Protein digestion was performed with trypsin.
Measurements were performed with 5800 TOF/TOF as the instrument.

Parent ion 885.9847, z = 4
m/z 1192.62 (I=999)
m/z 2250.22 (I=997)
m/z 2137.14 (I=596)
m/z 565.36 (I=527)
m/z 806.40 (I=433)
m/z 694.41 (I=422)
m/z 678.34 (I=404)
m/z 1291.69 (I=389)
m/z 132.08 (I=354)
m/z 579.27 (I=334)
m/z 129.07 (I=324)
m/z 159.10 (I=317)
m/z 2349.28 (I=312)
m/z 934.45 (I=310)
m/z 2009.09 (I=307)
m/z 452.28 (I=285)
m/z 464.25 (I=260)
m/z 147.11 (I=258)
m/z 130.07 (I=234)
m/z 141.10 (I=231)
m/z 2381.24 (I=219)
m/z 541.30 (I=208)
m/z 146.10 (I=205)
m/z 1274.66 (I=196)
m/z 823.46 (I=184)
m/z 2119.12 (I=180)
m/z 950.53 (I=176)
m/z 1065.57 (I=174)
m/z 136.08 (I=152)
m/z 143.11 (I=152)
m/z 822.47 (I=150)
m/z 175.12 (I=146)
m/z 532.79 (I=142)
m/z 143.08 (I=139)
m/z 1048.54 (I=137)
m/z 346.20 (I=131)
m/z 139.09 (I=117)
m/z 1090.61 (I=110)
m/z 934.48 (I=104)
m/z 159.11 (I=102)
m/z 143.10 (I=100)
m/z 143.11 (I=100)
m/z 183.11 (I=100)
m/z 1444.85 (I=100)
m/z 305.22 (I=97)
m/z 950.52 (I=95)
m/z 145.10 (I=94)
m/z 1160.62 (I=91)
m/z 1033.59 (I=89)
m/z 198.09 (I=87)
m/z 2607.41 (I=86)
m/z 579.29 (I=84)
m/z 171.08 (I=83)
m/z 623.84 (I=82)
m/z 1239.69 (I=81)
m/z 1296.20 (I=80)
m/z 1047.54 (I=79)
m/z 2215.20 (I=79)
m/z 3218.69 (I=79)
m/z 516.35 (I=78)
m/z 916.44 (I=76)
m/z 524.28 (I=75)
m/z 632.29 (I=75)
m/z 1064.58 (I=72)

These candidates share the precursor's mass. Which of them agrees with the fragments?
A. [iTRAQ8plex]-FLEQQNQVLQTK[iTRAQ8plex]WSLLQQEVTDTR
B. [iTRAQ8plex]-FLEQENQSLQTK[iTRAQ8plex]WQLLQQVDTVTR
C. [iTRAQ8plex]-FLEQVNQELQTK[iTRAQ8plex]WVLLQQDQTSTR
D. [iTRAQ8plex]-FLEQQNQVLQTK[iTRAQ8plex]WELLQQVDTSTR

D, which is [iTRAQ8plex]-FLEQQNQVLQTK[iTRAQ8plex]WELLQQVDTSTR. b and y ions matched in the spectrum: 15 for A, 6 for B, 6 for C and 23 for D.

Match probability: 0.99
Fragment ions: y1 (175.12), y4 (464.25), y5 (579.27), y6 (678.34), y7 (806.40), y8 (934.45), y9 (1047.54), y9(2+) (524.28), y10 (1160.62), y14 (2009.09), y15 (2137.14), y16 (2250.22), y17 (2349.28), y19(2+) (1296.20), b1 (452.28), b2 (565.36), b3 (694.41), b4 (822.47), b5 (950.53), b6 (1064.58), b7 (1192.62), b8 (1291.69), b12(2+) (1033.59), y8-18 (916.44), y15-18 (2119.12), b8-17 (1274.66)